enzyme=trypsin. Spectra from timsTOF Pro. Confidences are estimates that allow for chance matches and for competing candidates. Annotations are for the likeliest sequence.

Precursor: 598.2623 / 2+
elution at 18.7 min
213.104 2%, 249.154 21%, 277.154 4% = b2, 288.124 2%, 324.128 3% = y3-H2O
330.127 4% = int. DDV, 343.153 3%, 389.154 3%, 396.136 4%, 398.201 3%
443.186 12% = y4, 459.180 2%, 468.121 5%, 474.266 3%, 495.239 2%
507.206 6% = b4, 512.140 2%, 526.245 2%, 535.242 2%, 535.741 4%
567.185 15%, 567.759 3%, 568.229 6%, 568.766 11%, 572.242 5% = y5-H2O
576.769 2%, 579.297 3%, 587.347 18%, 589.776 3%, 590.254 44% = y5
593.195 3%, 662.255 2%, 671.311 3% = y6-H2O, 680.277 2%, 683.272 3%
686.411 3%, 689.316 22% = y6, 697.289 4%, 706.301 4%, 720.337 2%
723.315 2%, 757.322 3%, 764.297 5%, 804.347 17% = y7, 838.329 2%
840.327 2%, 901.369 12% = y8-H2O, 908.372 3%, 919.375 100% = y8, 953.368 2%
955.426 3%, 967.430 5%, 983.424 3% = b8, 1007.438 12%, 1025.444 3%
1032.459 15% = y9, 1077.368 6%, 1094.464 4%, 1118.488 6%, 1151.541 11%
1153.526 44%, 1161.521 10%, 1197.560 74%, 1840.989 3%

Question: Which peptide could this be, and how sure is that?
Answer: {"YIDDVFTEGH": "almost certain"}

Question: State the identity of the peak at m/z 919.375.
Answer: At m/z 919.375: y8, corresponding to the last 8 residues (DDVFTEGH), charge 1+.